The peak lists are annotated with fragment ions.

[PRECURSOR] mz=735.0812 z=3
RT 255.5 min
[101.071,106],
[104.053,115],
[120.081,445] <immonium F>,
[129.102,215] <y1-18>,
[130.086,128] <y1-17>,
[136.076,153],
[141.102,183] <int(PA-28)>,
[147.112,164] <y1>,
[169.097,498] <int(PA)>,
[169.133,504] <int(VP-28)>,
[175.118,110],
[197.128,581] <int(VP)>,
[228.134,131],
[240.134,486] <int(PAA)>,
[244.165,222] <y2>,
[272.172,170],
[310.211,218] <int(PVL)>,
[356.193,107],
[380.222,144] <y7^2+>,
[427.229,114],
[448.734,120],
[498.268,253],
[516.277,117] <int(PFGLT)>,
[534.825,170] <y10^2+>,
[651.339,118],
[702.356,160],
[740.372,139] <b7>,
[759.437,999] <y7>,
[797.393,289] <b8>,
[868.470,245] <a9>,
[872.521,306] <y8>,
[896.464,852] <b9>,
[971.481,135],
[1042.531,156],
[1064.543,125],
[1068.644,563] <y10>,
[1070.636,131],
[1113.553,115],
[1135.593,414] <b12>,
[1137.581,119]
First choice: PPPPFGFGVPAAPVLPFGLTPK
Certainty: 90%
Formula: C111H163N23O24; Share of listed intensity explained: 76%; Bond coverage: 8 of 21; Protein match: Protein diaphanous homolog 1 (DIAPH1, O60610); Location: 749-770; Neutral mass: 2202.222 Da

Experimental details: Biological source: Homo sapiens. The experiment used HCD for fragmentation.